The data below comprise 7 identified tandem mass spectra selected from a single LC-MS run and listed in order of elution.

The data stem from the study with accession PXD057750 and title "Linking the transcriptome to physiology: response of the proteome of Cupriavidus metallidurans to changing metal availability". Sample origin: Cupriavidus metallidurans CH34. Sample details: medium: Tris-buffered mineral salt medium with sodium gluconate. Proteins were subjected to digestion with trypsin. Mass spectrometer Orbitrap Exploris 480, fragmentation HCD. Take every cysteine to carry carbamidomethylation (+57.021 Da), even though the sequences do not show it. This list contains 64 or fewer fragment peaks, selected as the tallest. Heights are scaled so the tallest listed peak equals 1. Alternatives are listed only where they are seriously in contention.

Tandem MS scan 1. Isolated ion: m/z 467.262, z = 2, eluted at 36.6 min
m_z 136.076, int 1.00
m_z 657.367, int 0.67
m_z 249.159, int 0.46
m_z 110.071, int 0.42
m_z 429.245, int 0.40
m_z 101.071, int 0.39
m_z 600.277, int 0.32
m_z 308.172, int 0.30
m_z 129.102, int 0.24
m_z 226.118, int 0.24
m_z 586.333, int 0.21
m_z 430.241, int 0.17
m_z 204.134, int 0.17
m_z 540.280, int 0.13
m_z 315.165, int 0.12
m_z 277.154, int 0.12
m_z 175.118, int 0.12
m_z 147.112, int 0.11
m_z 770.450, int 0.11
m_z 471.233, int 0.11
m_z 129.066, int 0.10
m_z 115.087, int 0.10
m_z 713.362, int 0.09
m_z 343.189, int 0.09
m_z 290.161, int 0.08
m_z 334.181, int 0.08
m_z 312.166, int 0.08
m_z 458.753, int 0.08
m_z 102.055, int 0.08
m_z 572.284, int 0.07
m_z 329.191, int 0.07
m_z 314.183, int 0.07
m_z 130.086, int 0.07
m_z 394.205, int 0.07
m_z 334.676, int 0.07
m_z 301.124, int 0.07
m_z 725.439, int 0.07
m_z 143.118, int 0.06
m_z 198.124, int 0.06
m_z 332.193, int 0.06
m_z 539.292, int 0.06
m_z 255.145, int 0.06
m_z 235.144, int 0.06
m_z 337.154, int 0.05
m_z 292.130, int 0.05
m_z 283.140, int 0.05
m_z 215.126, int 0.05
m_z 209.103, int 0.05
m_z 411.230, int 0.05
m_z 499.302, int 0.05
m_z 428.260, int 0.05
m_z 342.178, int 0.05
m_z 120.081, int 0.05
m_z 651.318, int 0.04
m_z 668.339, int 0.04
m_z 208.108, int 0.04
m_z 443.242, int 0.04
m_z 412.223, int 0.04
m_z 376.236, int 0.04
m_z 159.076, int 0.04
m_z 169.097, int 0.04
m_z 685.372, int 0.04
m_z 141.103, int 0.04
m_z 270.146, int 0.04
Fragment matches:
- y1, 175.118
- y3, 329.191
- y4, 428.260
- y5, 499.302
- y6, 586.333
- y7, 657.367
- y8, 770.450
- b2, 277.154
- y2-NH3, 255.145
- y3-NH3, 312.166
- y4-NH3, 411.230
- a2, 249.159
- SAVG internal, 315.165
- Y immonium, 136.076
Candidate sequences:
#1 YLASAVGPR (confident)
Observed mass: 932.509 Da

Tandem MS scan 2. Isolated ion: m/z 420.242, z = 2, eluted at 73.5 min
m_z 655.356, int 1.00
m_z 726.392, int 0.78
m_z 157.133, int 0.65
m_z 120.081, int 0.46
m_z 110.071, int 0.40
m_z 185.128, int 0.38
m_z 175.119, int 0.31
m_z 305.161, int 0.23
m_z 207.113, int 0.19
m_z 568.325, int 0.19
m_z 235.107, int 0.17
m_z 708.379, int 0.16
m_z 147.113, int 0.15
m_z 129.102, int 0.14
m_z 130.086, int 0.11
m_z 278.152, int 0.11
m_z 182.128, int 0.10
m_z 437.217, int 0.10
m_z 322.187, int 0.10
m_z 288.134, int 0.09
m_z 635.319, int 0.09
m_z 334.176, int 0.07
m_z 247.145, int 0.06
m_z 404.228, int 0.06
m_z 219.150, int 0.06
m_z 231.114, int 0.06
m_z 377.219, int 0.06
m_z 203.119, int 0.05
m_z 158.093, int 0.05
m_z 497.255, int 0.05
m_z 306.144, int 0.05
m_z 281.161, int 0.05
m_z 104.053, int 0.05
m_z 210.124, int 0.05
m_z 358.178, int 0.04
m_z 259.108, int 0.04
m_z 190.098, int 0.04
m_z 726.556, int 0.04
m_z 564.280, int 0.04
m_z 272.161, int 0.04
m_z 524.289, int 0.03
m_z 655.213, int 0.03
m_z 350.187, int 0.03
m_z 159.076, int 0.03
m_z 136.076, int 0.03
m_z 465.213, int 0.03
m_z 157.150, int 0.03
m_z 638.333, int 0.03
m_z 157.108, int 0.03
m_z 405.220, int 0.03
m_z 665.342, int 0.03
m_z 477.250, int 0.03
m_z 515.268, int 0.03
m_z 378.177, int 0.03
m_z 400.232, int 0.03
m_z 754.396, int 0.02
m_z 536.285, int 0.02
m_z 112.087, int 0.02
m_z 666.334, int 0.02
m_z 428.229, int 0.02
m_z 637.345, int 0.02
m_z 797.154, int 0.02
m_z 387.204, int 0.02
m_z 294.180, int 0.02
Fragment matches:
- y1, 175.119
- y2, 322.187
- y4, 568.325
- y5, 655.356
- y6, 726.392
- b2, 185.128
- b3, 272.161
- y1-H2O, 157.108
- y1-NH3, 158.093
- y2-NH3, 305.161
- y3-NH3, 404.228
- y5-H2O, 637.345
- y5-NH3, 638.333
- y6-H2O, 708.379
- a2, 157.133
- AS internal, 159.076
- SF-CO internal, 207.113
- FV-CO internal, 219.150
- SF internal, 235.107
- FV internal, 247.145
- ASF-H2O internal, 288.134
- ASF internal, 306.144
- SFV internal, 334.176
- R-NH3 immonium, 112.087
- F immonium, 120.081
Candidate sequences:
#1 IASFVFR (confident)
Observed mass: 838.469 Da

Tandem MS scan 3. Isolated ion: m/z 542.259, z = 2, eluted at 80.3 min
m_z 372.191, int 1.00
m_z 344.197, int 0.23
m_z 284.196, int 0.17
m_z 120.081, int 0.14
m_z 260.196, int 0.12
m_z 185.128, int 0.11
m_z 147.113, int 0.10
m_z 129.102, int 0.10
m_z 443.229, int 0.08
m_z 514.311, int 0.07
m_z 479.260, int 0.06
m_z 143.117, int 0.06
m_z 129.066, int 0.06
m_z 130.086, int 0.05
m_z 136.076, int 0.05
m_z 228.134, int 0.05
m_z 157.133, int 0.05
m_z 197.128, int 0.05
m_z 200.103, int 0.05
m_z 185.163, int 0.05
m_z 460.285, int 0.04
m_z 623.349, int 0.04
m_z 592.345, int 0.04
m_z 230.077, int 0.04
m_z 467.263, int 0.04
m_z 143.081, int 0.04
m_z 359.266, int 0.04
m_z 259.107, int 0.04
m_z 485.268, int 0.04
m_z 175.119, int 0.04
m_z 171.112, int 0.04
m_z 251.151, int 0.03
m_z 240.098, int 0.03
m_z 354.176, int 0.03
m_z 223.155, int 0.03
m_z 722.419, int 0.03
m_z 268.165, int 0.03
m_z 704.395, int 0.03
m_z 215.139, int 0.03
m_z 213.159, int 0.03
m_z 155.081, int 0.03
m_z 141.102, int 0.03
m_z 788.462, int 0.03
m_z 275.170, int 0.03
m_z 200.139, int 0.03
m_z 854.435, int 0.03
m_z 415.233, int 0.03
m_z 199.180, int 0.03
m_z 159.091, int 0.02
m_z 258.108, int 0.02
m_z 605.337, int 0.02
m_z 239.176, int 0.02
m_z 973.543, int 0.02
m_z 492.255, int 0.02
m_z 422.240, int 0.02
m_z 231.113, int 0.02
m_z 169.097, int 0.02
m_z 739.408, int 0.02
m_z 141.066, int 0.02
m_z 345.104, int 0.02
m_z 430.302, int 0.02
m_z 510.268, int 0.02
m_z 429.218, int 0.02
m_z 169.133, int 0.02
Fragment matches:
- y1, 147.113
- y3, 275.170
- y4, 422.240
- y5, 479.260
- y6, 592.345
- y7, 739.408
- y8, 854.435
- b2, 230.077
- b3, 345.104
- y1-H2O, 129.102
- y1-NH3, 130.086
- y2-H2O, 200.139
- F immonium, 120.081
Candidate sequences:
#1 NDDFLGFGAK (probable)
Observed mass: 1082.503 Da

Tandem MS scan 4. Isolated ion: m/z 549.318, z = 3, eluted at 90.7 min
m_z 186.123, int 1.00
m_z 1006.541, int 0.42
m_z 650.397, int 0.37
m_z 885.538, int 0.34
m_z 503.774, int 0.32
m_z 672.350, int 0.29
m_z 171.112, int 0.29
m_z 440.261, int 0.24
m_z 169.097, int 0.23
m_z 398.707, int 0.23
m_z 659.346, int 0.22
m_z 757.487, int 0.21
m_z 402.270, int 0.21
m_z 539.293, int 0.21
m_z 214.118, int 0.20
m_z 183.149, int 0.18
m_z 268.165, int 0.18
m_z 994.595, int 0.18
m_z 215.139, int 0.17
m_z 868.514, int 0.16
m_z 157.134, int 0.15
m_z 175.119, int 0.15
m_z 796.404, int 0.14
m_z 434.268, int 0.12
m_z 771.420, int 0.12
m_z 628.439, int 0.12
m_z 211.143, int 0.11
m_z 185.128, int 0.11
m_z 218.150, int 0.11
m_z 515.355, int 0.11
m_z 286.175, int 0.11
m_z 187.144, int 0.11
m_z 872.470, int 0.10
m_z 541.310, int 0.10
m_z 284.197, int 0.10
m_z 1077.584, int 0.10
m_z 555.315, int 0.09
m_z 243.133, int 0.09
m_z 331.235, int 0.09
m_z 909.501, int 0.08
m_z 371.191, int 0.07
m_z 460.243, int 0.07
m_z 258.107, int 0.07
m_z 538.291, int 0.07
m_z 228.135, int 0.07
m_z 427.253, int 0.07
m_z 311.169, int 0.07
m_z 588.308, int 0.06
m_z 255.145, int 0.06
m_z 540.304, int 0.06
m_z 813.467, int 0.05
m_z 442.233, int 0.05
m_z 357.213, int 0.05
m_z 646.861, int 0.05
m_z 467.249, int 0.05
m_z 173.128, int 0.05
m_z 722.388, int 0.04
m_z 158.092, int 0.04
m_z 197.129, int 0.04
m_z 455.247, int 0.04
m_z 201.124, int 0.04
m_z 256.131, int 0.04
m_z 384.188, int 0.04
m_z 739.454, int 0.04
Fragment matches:
- y1, 175.119
- y5, 588.308
- y6, 659.346
- y7, 796.404
- y7 2+, 398.707
- y8 2+, 455.247
- y9, 1006.541
- y9 2+, 503.774
- y10, 1077.584
- y10 2+, 539.293
- b2, 171.112
- b3, 284.197
- b13 2+, 650.397
- y1-NH3, 158.092
- LAT-H2O internal, 268.165
- LAT internal, 286.175
- ATLA internal, 357.213
Candidate sequences:
#1 AVLATLAPLHAQLGDR (confident)
Observed mass: 1644.932 Da
Probable second peptide in the scan: NVQELIALAK, charge 2, m/z 549.83; its peaks: b2 214.118, y2 218.150, y3 331.235, y4 402.270, y5 515.355, y6 628.439, y8 885.538

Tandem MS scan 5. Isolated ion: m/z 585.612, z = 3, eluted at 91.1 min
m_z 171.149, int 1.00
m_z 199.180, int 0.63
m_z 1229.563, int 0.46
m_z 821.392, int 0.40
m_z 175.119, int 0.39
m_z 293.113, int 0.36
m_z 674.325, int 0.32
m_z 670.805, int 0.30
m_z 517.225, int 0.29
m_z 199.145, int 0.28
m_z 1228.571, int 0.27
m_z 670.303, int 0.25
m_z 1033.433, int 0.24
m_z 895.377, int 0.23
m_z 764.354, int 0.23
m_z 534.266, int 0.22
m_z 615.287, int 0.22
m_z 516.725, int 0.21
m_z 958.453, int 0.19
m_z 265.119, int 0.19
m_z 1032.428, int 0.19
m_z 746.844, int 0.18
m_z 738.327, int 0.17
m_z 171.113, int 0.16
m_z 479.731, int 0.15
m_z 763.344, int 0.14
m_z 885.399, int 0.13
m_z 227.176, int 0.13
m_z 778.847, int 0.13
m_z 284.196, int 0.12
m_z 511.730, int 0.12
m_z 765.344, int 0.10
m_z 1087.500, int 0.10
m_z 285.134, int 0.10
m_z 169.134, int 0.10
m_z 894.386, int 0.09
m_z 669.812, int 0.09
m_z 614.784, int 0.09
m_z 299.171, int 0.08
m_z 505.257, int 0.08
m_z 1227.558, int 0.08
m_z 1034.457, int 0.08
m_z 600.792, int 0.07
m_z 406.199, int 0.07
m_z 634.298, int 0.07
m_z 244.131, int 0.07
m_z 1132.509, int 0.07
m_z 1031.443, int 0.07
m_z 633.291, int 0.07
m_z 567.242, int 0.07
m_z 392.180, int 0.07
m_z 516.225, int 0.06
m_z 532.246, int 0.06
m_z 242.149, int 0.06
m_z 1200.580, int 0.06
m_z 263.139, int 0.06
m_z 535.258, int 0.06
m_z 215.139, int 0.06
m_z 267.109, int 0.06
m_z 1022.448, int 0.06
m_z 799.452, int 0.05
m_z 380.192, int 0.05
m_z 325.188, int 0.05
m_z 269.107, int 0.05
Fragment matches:
- y1, 175.119
- y4, 534.266
- y6, 738.327
- y7, 885.399
- y8, 1022.448
- y8 2+, 511.730
- y12 2+, 778.847
- b2, 199.145
- y6-CH4SO, 674.325
- y7-CH4SO, 821.392
- y8-CH4SO, 958.453
- y8-CH4SO 2+, 479.731
- y9-CH4SO, 1087.500
- y9-H2O 2+, 567.242
- y10-CH4SO, 1200.580
- y12-CH4SO 2+, 746.844
- a2, 171.149
- LEH internal, 380.192
- VYE internal, 392.180
- YEL internal, 406.199
Candidate sequences:
#1 VVYELEHFGM[Oxidation]PFDR (probable)
Observed mass: 1753.814 Da
Probable second peptide in the scan: LLGLQPVHMEEGLCR, charge 3, m/z 584.64; its peaks: b2 227.176, b3 284.196, y4 505.257, y5 634.298, y6 763.344, y7 894.386, y8 1031.443, y10 1227.558

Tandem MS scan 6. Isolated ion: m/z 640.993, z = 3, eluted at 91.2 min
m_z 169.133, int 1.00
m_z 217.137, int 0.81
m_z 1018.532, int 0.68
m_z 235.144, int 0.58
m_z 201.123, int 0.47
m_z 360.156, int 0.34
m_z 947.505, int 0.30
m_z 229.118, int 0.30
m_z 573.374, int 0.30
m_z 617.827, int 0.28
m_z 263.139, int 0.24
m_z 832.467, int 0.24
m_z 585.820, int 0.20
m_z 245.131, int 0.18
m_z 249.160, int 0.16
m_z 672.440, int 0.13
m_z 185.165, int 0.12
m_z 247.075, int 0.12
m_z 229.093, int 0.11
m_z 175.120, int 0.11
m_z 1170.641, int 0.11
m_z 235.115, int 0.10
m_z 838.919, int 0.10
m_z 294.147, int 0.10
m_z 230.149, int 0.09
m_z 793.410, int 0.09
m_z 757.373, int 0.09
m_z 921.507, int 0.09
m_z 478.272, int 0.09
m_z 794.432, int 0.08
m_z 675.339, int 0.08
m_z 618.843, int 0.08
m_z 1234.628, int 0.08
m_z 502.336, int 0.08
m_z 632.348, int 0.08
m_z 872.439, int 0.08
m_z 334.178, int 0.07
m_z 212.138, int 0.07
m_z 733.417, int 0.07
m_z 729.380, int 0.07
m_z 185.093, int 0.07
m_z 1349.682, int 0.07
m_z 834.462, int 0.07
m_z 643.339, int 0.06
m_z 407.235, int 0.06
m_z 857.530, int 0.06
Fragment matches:
- y2, 294.147
- y3, 407.235
- y4, 478.272
- y7, 793.410
- y8, 921.507
- y11, 1234.628
- y11 2+, 617.827
- y12, 1349.682
- y12 2+, 675.339
- y15 2+, 838.919
- b2, 245.131
- b3, 360.156
- y2-CH4SO, 230.149
- y9-H2O, 1018.532
- y11-CH4SO, 1170.641
- y11-CH4SO 2+, 585.820
- y12-CH4SO 2+, 643.339
- a2, 217.137
Candidate sequences:
#1 LMDIVDPTDKTVDALM[Oxidation]K (confident)
Observed mass: 1919.957 Da
Probable second peptide in the scan: VYADCVATLLR, charge 2, m/z 640.84; its peaks: y1 175.120, b2 263.139, b3 334.178, y4 502.336, y5 573.374, y6 672.440, y7 832.467

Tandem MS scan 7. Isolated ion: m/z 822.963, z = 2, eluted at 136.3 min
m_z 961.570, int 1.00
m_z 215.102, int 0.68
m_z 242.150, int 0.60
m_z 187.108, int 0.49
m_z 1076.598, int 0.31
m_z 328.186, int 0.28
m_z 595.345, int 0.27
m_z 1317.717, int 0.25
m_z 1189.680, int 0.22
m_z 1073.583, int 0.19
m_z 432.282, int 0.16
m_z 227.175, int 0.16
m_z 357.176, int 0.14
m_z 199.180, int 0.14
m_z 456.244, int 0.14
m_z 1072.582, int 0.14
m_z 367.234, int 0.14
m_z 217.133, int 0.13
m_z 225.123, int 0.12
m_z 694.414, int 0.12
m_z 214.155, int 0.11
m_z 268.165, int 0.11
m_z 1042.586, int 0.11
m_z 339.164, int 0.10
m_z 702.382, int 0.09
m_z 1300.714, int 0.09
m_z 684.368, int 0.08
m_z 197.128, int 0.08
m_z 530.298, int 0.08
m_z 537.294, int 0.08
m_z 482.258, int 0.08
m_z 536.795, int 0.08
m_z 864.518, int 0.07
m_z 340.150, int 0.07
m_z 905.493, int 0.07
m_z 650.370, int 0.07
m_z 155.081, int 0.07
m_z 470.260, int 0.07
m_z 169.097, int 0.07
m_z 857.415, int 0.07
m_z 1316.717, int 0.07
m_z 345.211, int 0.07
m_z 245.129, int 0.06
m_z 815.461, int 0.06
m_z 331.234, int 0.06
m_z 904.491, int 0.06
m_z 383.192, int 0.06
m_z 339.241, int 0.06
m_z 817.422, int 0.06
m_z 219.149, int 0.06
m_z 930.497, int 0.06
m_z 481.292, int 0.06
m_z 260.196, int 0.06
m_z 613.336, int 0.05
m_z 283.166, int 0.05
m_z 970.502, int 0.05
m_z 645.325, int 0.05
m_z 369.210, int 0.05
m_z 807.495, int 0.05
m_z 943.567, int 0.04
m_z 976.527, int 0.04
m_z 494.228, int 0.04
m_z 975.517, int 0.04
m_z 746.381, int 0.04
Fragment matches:
- y2, 260.196
- y3, 331.234
- y4, 432.282
- y5, 595.345
- y6, 694.414
- y7, 807.495
- y8, 864.518
- y9, 961.570
- y9 2+, 481.292
- y10, 1076.598
- y11, 1189.680
- b2, 215.102
- b3, 328.186
- b4, 456.244
- y9-H2O, 943.567
- y12-NH3, 1300.714
- y12-H2O 2+, 650.370
- a2, 187.108
- PG internal, 155.081
- IQ-CO internal, 214.155
- IQ internal, 242.150
- PGL internal, 268.165
- QLD internal, 357.176
- PGLV internal, 367.234
- LDPG internal, 383.192
- IQLD internal, 470.260
- PGLVY internal, 530.298
Candidate sequences:
#1 DVIQLDPGLVYTALK (confident)
Observed mass: 1643.911 Da